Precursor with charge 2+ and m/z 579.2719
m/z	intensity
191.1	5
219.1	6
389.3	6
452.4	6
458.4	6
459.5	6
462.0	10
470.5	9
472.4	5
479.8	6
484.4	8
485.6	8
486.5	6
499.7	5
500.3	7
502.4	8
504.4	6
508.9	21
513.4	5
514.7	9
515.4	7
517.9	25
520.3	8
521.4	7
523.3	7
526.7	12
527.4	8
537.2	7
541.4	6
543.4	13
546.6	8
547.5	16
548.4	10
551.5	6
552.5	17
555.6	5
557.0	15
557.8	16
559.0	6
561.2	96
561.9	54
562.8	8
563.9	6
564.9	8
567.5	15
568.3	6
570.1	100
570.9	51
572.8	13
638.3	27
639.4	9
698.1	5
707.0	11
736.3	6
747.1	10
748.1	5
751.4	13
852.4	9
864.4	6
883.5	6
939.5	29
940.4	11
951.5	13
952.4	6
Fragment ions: y5 = 523.3; y6 +D = 638.3; y7 +L = 751.4; y8 +T = 852.4; y9 +S = 939.5; y9^2 = 470.5; b2 +SM = 219.1; b5 +STL = 520.3; b8 +DKT = 864.4; b9 +S = 951.5; b4-18 = 389.3; b5-18 = 502.4; a2 = 191.1; p-18^2 = 570.1; y6 M+1 = 639.4; y9 M+1 = 940.4; b9 M+1 = 952.4
Candidates, best first:
1) SMSTLDKTSTS - firm
PTMs: none
Chemical formula: C45H80N12O21S
Calculated mass: 1156.5282 Da
Mass error: +0.9 ppm
Matched intensity: 31%
Backbone bonds with an ion: 7 of 10
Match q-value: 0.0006
Termini: one end was not made by the enzyme
Stretches of unproven order: S1-M2, K7-T8, T10-S11

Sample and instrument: The sample: run type: standard; material: synthetic tryptic peptide pool. Instrument: Orbitrap Fusion ETD; fragmentation: CID. MS2 resolution: low (0.5 m/z tolerance). The peptides are synthetic standards.